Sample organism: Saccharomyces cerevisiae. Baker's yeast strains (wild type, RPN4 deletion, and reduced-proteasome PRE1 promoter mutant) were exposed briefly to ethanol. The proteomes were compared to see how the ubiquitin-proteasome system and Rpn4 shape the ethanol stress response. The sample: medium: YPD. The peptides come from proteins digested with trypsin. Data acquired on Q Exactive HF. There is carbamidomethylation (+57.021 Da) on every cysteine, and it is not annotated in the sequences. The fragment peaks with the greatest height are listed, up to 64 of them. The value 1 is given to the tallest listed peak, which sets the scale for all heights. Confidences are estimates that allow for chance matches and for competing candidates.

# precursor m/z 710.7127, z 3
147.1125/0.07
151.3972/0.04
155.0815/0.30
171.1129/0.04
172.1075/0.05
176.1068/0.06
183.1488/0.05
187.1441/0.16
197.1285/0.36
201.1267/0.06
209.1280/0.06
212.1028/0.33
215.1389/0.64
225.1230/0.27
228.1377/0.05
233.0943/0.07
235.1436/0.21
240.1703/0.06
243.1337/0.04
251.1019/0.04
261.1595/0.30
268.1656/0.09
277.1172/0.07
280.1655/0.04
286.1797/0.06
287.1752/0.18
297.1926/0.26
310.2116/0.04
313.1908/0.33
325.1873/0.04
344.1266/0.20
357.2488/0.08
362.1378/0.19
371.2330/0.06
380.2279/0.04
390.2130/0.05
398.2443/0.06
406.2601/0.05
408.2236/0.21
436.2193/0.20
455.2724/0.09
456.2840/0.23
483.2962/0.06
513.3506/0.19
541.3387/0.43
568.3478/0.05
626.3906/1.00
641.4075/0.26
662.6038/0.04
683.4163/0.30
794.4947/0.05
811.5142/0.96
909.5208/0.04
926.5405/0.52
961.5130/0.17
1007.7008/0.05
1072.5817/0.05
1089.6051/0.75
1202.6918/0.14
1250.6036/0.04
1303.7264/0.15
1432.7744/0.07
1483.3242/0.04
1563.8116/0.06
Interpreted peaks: [(147.1125, "y1"), (155.0815, "int(GP)"), (171.1129, "int(LG)"), (212.1028, "int(GPG)"), (215.1389, "a2"), (225.1230, "b2-H2O"), (243.1337, "b2"), (268.1656, "int(LGP)"), (325.1873, "int(LGPG)"), (344.1266, "int(MET-H2O)"), (357.2488, "y3"), (362.1378, "int(MET)"), (406.2601, "y7 2+"), (436.2193, "b5-H2O"), (455.2724, "int(GIQR)"), (513.3506, "y4"), (641.4075, "y5"), (811.5142, "y7"), (909.5208, "y8-NH3"), (926.5405, "y8"), (1072.5817, "y9-NH3"), (1089.6051, "y9"), (1202.6918, "y10"), (1303.7264, "y11"), (1432.7744, "y12"), (1563.8116, "y13")]
Rank 1: ELGPGLMETIYDGIQRPLK, 0.99
PTMs: none
Molecular formula: C95H156N24O29S
Calculated mass: 2129.1191 Da
Error: -1.3 ppm
Backbone bonds with an ion: 12 of 18
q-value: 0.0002
Observed mass: 2129.116 Da